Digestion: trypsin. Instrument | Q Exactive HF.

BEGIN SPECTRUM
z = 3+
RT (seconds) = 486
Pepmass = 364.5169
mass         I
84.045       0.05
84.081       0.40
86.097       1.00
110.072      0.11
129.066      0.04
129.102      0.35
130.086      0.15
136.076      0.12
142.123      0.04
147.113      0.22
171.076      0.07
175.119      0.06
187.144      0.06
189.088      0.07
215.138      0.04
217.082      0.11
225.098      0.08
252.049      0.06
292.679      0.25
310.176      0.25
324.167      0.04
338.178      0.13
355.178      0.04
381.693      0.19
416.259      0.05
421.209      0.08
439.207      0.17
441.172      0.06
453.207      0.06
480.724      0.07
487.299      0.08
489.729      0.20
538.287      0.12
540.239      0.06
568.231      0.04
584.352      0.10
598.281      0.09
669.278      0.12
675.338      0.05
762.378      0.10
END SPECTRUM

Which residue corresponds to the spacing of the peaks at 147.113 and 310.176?
For a gap of 163.063, the match is tyrosine (Y), with residue mass 163.063.

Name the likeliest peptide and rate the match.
{"ITDSHVEYK": 0.99}

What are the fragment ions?
147.113 = y1; 310.176 = y2; 538.287 = y4; 338.178 = y5²⁺; 762.378 = y6; 381.693 = y6²⁺; 439.207 = y7²⁺; 489.729 = y8²⁺; 215.138 = b2; 129.102 = y1-H2O; 130.086 = y1-NH3; 421.209 = y3-H2O; 480.724 = y8-H2O²⁺; 187.144 = a2; 189.088 = int TD-CO; 217.082 = int TD; 225.098 = int SH; 324.167 = int SHV; 441.172 = int TDSH; 453.207 = int SHVE; 84.045 = imm(E-H2O); 84.081 = imm(K-NH3); 86.097 = imm(L/I); 110.072 = imm(H); 136.076 = imm(Y)

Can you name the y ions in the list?
y1, y2, y4, y5, y6, y7 and y8.